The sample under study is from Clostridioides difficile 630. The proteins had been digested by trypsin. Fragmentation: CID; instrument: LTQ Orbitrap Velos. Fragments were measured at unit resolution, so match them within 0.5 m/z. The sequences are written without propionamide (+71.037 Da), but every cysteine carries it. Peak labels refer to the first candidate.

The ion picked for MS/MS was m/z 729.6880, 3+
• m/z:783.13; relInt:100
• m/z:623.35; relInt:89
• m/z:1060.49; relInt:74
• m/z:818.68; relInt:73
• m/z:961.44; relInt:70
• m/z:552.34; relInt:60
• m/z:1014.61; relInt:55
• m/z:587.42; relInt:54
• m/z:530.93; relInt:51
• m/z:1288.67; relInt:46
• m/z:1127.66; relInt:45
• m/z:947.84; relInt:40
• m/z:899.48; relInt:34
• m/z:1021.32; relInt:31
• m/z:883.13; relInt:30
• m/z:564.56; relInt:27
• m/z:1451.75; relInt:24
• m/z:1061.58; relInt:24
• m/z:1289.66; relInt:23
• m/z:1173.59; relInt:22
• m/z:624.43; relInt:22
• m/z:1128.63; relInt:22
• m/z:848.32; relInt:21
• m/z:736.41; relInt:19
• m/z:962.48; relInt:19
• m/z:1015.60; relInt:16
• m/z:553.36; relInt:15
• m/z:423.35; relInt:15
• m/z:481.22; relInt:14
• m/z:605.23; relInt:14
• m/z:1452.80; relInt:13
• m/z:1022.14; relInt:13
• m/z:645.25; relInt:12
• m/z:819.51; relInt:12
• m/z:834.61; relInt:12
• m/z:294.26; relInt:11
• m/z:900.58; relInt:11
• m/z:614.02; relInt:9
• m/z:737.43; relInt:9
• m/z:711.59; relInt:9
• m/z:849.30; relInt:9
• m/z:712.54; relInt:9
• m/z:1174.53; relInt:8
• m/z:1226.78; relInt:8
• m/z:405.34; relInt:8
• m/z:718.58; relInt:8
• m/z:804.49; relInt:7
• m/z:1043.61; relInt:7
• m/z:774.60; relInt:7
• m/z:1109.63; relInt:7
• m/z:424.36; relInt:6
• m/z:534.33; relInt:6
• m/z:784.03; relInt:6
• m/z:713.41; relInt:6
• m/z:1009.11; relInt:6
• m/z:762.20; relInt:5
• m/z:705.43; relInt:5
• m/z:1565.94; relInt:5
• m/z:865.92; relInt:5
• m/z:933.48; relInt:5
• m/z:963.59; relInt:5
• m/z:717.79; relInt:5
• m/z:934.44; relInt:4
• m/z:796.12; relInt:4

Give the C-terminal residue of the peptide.
Lysine, K.

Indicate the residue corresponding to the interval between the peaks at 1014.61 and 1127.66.
It works out to 113.05, which fits leucine or isoleucine (L/I) (residue mass 113.08).

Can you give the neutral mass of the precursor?
(m/z − 1.00728) × 3 = 2186.042 Da.

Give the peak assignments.
294.26 = y2+ +FK, 423.35 = y3+ +E, 552.34 = y4+ +E, 623.35 = y5+ +A, 736.41 = y6+ +L, 899.48 = y7+ +Y, 1014.61 = y8+ +D, 1127.66 = y9+ +I, 564.56 = y9++, 1226.78 = y10+ +V, 614.02 = y10++, 865.92 = y14++, 1009.11 = y17++ +GDD, 848.32 = b8+, 961.44 = b9+ +I, 481.22 = b9++, 1060.49 = b10+ +V, 530.93 = b10++, 1173.59 = b11+ +I, 587.42 = b11++, 1288.67 = b12+ +D, 645.25 = b12++, 1451.75 = b13+ +Y, 783.13 = b14++ +L, 818.68 = b15++ +A, 883.13 = b16++ +E, 947.84 = b17++ +E, 1021.32 = b18++ +F, 405.34 = y3-H2O+, 534.33 = y4-H2O+, 1109.63 = y9-H2O+, 933.48 = a9+, 553.36 = y4+ isotope, 624.43 = y5+ isotope, 737.43 = y6+ isotope, 849.30 = b8+ isotope, 900.58 = y7+ isotope, 962.48 = b9+ isotope, 1015.60 = y8+ isotope, 1061.58 = b10+ isotope, 1128.63 = y9+ isotope, 1174.53 = b11+ isotope, 1289.66 = b12+ isotope, 1452.80 = b13+ isotope

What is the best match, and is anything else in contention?
LGGDDFDQIVIDYLAEEFK (very high, 99%)

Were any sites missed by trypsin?
No missed cleavages.

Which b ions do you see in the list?
b8, b9, b10, b11, b12, b13, b14, b15, b16, b17 and b18.

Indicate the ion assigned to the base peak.
m/z: 783.13 | Ion: b14++ | Description: the first 14 residues (LGGDDFDQIVIDYL), charge 2+

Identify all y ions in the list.
y2, y3, y4, y5, y6, y7, y8, y9, y10, y14 and y17.